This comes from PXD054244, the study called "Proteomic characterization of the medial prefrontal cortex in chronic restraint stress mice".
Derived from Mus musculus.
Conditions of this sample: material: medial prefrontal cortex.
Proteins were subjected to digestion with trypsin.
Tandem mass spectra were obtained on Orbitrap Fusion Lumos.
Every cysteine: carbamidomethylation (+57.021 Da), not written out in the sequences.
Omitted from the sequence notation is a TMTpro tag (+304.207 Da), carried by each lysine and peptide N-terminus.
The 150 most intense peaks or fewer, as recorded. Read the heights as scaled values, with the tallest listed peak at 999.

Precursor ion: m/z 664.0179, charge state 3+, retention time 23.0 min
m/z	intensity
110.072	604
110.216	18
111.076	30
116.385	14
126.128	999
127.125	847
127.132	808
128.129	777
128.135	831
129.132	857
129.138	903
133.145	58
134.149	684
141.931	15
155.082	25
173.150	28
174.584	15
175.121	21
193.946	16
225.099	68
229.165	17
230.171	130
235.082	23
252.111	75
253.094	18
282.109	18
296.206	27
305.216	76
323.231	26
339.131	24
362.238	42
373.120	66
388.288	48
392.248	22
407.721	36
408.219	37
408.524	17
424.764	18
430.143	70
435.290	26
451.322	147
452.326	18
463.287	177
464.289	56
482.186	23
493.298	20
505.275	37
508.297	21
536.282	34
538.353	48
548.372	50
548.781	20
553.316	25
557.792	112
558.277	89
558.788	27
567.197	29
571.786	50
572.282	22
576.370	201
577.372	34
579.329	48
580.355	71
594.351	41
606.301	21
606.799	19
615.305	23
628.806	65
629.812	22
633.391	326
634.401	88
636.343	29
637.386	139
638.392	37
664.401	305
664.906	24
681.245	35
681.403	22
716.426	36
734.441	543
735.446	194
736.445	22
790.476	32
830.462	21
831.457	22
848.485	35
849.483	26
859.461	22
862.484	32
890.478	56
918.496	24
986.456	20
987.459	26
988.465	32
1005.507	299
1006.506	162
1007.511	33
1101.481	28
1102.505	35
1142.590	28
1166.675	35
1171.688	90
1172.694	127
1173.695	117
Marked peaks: 110.072 imm(H); 111.076 imm(H) M+1; 126.128 reporter ion; 127.125 reporter ion; 127.132 reporter ion; 128.129 reporter ion; 128.135 reporter ion; 129.132 reporter ion; 129.138 reporter ion; 133.145 reporter ion; 134.149 reporter ion; 155.082 internal-GP; 225.099 internal-DH-CO; 252.111 internal-HN; 253.094 internal-DH; 305.216 intact tag; 362.238 b1; 373.120 internal-PCD; 430.143 internal-GPCD; 435.290 a2; 451.322 y1; 452.326 y1 M+1; 463.287 b2; 464.289 b2 M+1; 548.372 a3; 571.786 b8++; 576.370 b3; 577.372 b3 M+1; 628.806 b9++; 633.391 b4; 637.386 y3; 638.392 y3 M+1; 716.426 y4-H2O; 734.441 y4; 735.446 y4 M+1; 736.445 y4 M+2; 831.457 y5-NH3; 848.485 y5; 849.483 y5 M+1; 862.484 a6; 890.478 b6; 1005.507 b7; 1006.506 b7 M+1; 1007.511 b7 M+2
Proposed sequence: GTLGPCDHNPGEK
Certainty: 0.99
Not ruled out: none found
Monoisotopic mass: 1989.0235 Da
Precursor error: +4.2 ppm
Bond coverage: 10 of 12